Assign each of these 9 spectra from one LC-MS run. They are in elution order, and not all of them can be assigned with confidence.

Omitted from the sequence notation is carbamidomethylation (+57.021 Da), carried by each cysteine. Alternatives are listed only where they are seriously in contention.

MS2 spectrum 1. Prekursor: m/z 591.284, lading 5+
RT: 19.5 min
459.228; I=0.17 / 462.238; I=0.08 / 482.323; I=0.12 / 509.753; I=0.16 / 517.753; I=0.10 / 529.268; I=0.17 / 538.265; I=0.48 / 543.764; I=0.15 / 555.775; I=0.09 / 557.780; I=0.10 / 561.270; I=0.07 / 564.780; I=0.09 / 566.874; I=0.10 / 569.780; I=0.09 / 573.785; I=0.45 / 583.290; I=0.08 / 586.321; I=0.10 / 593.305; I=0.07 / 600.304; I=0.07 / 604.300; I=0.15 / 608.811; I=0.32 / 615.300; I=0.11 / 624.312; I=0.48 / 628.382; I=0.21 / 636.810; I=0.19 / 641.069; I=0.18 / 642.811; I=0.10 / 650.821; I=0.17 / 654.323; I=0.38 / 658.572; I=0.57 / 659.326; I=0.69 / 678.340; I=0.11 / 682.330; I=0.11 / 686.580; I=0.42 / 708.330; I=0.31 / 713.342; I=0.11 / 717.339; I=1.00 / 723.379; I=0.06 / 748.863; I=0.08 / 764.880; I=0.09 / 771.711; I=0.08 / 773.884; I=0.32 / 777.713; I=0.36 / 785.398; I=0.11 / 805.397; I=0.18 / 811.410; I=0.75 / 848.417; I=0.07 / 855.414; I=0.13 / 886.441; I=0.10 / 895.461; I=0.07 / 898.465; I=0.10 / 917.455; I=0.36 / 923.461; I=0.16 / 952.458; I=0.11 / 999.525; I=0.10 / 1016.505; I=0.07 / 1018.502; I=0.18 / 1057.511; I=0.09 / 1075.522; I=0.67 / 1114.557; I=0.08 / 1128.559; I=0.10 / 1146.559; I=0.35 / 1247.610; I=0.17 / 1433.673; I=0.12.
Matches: no peptide assigned

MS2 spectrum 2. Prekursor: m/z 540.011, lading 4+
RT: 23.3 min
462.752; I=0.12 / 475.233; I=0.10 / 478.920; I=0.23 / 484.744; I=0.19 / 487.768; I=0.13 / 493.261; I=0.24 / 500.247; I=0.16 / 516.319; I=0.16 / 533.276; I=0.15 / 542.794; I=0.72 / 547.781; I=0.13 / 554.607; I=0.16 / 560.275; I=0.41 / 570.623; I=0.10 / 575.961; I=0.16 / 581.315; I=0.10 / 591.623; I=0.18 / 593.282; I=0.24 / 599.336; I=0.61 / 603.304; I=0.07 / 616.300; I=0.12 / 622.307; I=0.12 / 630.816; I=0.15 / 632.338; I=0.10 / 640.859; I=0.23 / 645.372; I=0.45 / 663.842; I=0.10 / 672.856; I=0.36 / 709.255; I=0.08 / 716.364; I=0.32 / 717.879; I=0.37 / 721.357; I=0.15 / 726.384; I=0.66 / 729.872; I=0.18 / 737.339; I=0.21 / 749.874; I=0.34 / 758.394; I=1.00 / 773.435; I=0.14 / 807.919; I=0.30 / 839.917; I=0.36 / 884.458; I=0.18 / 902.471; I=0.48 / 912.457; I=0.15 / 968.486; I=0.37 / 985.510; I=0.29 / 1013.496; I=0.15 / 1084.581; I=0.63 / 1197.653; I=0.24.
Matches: unknown

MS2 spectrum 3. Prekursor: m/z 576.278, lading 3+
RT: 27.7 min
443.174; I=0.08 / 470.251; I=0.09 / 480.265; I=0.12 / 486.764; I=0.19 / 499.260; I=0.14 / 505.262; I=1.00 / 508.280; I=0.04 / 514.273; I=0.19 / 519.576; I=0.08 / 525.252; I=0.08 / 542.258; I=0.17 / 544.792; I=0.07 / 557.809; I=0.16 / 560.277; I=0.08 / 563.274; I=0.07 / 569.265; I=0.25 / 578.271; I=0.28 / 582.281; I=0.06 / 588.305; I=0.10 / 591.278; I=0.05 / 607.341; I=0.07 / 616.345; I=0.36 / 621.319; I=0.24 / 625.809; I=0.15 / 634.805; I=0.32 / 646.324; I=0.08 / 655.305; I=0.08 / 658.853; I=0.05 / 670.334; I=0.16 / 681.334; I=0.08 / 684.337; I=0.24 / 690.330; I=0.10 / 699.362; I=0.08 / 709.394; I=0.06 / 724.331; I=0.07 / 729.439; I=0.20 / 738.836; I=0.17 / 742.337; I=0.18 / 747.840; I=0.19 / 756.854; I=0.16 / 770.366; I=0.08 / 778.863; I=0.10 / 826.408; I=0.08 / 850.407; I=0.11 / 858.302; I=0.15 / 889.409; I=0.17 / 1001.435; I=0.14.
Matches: unidentified

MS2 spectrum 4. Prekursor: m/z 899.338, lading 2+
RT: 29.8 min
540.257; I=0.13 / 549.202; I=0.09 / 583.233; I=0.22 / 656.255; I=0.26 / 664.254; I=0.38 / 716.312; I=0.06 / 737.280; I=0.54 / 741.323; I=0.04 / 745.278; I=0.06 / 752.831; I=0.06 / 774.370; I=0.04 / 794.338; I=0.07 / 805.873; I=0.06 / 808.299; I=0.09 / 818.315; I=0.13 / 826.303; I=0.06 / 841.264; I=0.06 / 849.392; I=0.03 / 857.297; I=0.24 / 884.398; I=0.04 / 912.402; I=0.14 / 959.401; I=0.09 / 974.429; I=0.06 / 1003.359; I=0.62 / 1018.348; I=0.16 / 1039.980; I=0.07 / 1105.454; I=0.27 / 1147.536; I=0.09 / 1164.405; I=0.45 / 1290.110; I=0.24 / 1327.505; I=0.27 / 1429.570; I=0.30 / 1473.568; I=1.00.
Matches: unidentified

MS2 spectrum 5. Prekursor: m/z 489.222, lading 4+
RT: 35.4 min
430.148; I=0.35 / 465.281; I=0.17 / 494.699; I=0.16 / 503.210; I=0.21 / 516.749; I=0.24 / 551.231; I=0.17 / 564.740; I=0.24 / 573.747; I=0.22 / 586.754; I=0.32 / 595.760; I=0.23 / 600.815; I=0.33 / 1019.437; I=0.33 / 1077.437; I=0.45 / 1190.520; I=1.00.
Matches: not identified

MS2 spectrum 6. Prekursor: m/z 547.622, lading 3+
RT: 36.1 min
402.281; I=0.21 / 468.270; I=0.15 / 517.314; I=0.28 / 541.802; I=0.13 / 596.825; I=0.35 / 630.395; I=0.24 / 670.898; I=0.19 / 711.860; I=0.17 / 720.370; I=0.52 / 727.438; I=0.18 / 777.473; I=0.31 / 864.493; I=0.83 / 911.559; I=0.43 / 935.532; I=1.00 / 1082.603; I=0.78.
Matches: none found

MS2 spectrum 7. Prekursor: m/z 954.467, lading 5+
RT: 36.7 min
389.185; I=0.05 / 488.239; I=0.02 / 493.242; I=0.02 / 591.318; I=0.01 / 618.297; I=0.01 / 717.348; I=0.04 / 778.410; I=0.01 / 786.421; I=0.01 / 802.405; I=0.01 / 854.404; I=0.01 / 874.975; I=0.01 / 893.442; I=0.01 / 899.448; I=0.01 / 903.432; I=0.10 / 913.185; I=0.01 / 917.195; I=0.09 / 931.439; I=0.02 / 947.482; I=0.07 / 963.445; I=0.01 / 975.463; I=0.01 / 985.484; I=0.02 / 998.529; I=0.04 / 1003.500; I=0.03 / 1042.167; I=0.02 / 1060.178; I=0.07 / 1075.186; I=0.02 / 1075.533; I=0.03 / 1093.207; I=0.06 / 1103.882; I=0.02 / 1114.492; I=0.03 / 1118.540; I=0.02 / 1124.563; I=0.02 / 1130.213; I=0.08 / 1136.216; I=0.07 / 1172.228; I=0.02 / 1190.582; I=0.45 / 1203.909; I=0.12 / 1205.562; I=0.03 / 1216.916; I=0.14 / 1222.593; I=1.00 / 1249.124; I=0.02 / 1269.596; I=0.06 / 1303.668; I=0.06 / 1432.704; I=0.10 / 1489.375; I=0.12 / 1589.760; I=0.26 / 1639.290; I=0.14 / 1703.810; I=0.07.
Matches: no peptide assigned

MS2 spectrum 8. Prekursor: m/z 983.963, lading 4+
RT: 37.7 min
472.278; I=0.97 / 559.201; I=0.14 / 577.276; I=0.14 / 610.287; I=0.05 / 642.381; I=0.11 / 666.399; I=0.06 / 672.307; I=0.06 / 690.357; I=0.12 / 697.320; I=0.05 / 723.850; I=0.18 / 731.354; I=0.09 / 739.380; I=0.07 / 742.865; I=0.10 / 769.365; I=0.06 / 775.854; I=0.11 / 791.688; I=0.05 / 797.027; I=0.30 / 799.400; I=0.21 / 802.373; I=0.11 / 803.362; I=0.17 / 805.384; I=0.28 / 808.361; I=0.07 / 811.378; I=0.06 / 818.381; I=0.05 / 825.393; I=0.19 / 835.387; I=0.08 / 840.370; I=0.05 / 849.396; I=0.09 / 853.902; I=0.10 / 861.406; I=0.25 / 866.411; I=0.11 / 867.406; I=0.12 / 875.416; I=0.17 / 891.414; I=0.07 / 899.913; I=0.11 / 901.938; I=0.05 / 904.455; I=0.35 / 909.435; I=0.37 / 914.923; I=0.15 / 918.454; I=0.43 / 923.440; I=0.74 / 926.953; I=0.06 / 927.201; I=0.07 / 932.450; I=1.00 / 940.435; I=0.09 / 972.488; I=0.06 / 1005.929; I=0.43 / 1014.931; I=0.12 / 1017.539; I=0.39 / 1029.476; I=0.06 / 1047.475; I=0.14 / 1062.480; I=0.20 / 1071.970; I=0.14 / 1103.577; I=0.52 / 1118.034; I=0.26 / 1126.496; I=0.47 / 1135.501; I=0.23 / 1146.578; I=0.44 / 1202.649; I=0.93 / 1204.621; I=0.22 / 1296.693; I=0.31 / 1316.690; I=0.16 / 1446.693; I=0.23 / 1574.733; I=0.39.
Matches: unidentified

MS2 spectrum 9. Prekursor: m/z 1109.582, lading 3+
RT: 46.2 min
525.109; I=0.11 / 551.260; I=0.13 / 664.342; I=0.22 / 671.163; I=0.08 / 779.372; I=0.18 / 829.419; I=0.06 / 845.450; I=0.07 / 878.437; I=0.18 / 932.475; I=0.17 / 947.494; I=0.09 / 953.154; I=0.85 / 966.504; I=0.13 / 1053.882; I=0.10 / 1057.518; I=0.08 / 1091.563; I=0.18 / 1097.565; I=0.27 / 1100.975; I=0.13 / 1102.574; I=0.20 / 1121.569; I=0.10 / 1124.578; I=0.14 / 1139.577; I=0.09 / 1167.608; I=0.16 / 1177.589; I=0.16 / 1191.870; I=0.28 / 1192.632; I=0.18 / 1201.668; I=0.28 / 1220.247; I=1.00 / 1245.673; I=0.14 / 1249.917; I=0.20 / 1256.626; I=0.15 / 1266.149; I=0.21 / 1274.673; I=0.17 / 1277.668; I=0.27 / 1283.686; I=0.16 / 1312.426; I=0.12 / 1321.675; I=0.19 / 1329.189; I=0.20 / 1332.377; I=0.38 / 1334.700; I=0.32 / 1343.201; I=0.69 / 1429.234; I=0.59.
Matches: unknown

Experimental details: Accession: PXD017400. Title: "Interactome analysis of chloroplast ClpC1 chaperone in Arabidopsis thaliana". Sample source (organism): Arabidopsis thaliana. The sample: material: rosette leaf, StrepTactin affinity eluate. Proteolysis: trypsin. The data come from Q Exactive.